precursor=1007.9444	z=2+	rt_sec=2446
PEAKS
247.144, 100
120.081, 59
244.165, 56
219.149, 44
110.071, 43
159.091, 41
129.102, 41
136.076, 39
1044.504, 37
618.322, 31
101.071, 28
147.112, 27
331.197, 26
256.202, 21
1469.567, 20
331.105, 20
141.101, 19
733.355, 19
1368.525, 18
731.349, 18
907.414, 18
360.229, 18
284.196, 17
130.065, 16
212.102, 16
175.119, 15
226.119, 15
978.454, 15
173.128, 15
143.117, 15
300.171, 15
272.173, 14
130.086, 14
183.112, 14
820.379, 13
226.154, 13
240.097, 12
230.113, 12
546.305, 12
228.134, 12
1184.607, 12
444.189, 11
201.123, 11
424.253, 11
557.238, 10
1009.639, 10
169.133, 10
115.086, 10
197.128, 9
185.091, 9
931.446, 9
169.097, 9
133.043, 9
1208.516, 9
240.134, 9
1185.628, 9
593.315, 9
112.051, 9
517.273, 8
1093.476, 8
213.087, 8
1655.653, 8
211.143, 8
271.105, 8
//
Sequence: VFIWTC[Carbamidomethyl]DDASSN[Deamidated]TWSPK
Probability: 0.99
Precursor mass error: -1.8 ppm; Share of listed intensity explained: 55%; Protein match: Protein SEC13 homolog (SEC13, P55735); Organism: Homo sapiens; Order not shown by the fragments: V1-F2
Matched peaks: 120.08: imm(F), 129.10: y1-H2O, 130.09: y1-NH3, 133.04: imm(C(cam)), 147.11: y1, 159.09: imm(W), 185.09: internal SP, 219.15: a2, 226.15: y2-H2O, 244.17: y2, 247.14: b2, 272.17: internal IW-CO, 300.17: internal IW, 331.20: y3, 360.23: b3, 517.27: y4, 546.31: b4, 618.32: y5, 733.36: y6, 820.38: y7, 907.41: y8, 978.45: y9, 1093.48: y10, 1208.52: y11, 1368.53: y12, 1469.57: y13, 1655.65: y14

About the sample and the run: Origin (species): Homo sapiens. Sample conditions: run type: fraction series; strain: MHCC97H; material: cells; health: hepatocellular carcinoma; method: Q Exactive, data-dependent LC-MS/MS. The fragments were produced by HCD.